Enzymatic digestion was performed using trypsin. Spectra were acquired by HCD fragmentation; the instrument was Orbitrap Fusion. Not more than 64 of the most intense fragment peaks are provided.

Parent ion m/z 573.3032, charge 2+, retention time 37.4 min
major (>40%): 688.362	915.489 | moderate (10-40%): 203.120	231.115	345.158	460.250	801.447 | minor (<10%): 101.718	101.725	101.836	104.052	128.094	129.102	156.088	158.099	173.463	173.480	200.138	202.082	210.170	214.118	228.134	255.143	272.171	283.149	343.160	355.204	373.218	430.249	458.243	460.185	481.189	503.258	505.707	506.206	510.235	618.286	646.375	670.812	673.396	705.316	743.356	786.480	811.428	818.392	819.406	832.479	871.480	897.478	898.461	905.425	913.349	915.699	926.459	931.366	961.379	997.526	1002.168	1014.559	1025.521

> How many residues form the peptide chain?
10 residues.

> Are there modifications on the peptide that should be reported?
No modification to report.

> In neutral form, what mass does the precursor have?
Using (m/z − 1.00728) × 2, the mass is 1144.592 Da.

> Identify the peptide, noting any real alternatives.
MVNLDISTPR (very strong, 99%)

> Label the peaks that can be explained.
104.052,Imm-M
200.138,int. NL-CO
203.120,a2
214.118,int. VN
228.134,int. NL
231.115,b2
255.143,y2-NH3
272.171,y2
343.160,int. NLD
345.158,b3
373.218,y3
430.249,a4
458.243,b4
460.250,y4
688.362,y6
801.447,y7
897.478,y8-H2O
898.461,y8-NH3
915.489,y8
997.526,y9-NH3
1014.559,y9

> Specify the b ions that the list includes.
b2, b3 and b4.

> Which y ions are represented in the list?
y2, y3, y4, y6, y7, y8 and y9.

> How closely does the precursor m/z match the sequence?
Since the calculated m/z is 573.3028, the error works out to +0.7 ppm.

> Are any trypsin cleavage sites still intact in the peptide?
None were missed.